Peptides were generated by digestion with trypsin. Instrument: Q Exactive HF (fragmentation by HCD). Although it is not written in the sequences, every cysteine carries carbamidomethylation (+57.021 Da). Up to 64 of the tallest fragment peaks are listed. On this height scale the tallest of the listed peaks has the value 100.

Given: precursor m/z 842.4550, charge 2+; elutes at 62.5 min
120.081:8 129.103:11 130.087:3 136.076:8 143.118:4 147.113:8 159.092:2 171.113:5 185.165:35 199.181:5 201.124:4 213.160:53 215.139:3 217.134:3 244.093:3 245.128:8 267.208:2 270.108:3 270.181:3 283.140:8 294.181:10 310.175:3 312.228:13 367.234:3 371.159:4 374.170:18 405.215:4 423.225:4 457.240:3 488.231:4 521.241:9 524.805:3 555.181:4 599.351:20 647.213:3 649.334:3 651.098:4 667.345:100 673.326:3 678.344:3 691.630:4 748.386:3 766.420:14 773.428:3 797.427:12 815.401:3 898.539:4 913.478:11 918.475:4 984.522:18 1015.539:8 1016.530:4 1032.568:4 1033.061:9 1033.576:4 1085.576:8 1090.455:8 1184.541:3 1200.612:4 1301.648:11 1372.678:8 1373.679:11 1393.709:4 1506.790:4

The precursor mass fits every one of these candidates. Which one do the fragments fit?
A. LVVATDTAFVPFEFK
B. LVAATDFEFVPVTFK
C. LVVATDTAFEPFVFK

Final answer: A, LVVATDTAFVPFEFK. Matching the b and y ions to the spectrum gives 15 for A, 3 for B and 13 for C.

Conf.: 0.99
Explained peaks: 120.081 immonium F, 129.103 y1-H2O, 130.087 y1-NH3, 143.118 int(VA-CO), 147.113 y1, 171.113 int(VA), 185.165 a2, 213.160 b2, 217.134 int(PF-CO), 245.128 int(PF), 270.181 int(VVA), 294.181 y2, 312.228 b3, 374.170 int(PFE), 405.215 y3-H2O, 423.225 y3, 457.240 y7++, 521.241 int(PFEF), 599.351 b6, 649.334 y5-H2O, 667.345 y5, 766.420 y6, 913.478 y7, 984.522 y8, 1085.576 y9, 1200.612 y10, 1301.648 y11, 1372.678 y12, 1373.679 y12 13C